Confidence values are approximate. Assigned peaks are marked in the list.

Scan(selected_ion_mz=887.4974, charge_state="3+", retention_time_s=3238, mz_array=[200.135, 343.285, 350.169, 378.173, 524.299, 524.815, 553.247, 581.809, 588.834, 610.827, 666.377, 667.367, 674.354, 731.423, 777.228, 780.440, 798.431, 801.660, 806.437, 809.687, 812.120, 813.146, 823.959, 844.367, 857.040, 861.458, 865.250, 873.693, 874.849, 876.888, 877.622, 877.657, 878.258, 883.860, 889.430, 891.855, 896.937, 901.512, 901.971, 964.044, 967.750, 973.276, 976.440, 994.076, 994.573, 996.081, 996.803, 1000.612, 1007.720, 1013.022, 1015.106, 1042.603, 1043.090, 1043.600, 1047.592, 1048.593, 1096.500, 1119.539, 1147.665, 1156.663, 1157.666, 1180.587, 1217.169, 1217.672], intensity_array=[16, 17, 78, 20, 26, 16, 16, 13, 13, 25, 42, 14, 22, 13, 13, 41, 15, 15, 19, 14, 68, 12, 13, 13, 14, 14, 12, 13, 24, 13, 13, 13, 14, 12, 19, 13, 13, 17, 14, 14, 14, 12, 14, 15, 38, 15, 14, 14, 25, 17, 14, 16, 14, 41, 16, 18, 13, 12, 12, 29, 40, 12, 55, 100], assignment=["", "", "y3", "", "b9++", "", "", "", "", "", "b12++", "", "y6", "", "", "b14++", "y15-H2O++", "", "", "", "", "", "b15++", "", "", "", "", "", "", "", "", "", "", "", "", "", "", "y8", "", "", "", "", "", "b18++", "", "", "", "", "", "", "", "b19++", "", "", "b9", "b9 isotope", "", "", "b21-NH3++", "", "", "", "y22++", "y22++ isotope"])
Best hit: NLPEIPRNINIGDISIKVPNLPSF (fairly confident, 90%)
Theoretical neutral mass: 2659.4697 Da | Precursor error: +0.2 ppm | Matched intensity: 36% | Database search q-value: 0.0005 | Protein's organism: Mus musculus | Neutral mass: 2659.470 Da | Order taken from the database: N1-L2, P3-I9, N10-G12, D13-I14, K17-V18, N20-L21, P22-F24

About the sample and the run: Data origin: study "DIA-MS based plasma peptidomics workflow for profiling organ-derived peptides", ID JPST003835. The sample is from Mus musculus. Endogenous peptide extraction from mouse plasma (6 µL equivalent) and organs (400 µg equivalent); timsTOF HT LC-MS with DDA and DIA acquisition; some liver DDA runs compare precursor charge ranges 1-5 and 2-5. Protease digestion: not performed. For these measurements the instrument was timsTOF HT.